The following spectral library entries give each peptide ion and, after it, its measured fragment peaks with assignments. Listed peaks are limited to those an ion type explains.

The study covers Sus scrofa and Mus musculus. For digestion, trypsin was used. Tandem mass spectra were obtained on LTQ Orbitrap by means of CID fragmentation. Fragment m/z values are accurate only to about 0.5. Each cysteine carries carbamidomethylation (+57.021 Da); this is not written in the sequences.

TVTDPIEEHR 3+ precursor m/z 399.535
173.1:111 a2, 201.1:81 b2, 390.7:183 y6^2, 393.6:40 p-H2O^3,
498.8:1000 y8^2, 570.3:22 y4
Probability: 0.99